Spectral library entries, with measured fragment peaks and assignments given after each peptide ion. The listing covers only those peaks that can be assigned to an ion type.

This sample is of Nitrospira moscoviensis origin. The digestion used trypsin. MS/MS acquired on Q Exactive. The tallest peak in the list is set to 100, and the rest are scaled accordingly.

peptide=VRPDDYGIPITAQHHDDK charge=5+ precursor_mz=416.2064
145.0965 32 internal TA-28
147.1122 32 y1
173.0907 12 internal TA
239.1492 40 b2-17
253.0919 13 internal HD
256.1750 17 b2
262.1383 36 y2
402.1862 16 b7^2
476.2144 34 y8^2
514.2244 26 y4
583.2815 59 b5
651.2830 17 y5
803.3642 100 b7
916.4467 14 b8
951.4274 14 y8
Confidence in the match: 99%

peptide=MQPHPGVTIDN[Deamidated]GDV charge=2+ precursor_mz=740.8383
104.0527 100 imm M
118.0859 42 y1
173.0547 32 internal N[Deamidated]G
187.1432 33 internal TI-28
207.1229 42 internal PH-28
215.1032 17 y2-18
215.1373 24 internal TI
226.1174 17 internal QP
233.1122 59 y2
235.1175 61 internal PH
243.0804 22 b2-17
260.1057 42 b2
288.0806 85 internal DN[Deamidated]G
403.1069 56 internal DN[Deamidated]GD
405.1596 24 y4
488.2589 19 internal PHPGV
494.2150 40 b4
520.1832 32 y5
583.3036 29 internal PGVTID
719.3564 17 a7
747.3525 22 b7
830.3895 17 b8-18
848.4014 19 b8
943.4734 20 b9-18
961.4667 21 b9
987.4521 16 y10
1076.4982 31 b10
1221.5573 20 y12
Confidence in the match: 95%

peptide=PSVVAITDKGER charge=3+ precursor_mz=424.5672
143.1173 17 internal VA-28
157.0965 56 a2
159.1120 91 internal SV-28
167.0808 30 b2-18
171.1118 22 internal VA
171.1485 34 internal VV-28
175.1183 70 y1
185.0912 54 b2
187.1068 89 internal SV
199.1432 28 internal VV
266.1486 25 b3-18
270.1791 15 internal VVA
284.1593 21 b3
286.1744 40 internal SVV
353.1790 31 y6^2
357.2117 19 internal SVVA
361.1811 48 y3
383.2274 16 b4
409.7204 17 y7^2
436.2504 15 b5-18
445.2383 36 y8^2
454.2643 24 b5
489.2756 93 y4
494.7726 26 y9^2
604.3020 44 y5
705.3487 100 y6
818.4324 53 y7
889.4675 76 y8
988.5380 29 y9
Confidence in the match: 99%

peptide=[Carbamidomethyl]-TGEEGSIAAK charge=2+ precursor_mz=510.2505
74.0603 29 imm T
84.0446 23 imm E-18
84.0808 43 imm K-17
86.0964 60 imm L/I
102.0547 43 imm E
129.1014 70 y1-18
130.0853 23 y1-17
131.0806 100 a1
143.0806 25 internal AA
147.1116 44 y1
159.0753 11 b1
187.0702 11 internal GE
188.1019 12 a2
198.0859 23 b2-18
200.1384 16 y2-18
216.0968 40 b2
218.1485 28 y2
289.1844 47 y3
501.7358 37 prec-17^2
546.3192 42 y6
675.3613 45 y7
804.3970 16 y8
861.4243 24 y9
Confidence in the match: 85%

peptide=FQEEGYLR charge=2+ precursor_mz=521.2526
84.0447 8 imm E-18
86.0966 57 imm L/I
101.0710 6 imm Q
102.0548 7 imm E
120.0804 100 imm F
136.0751 8 imm Y
175.1184 28 y1
259.1066 8 b2-17
276.1324 10 b2
288.2014 8 y2
438.7156 8 y7-18^2
508.2858 13 y4
637.3279 16 y5
766.3699 27 y6
Confidence in the match: 99%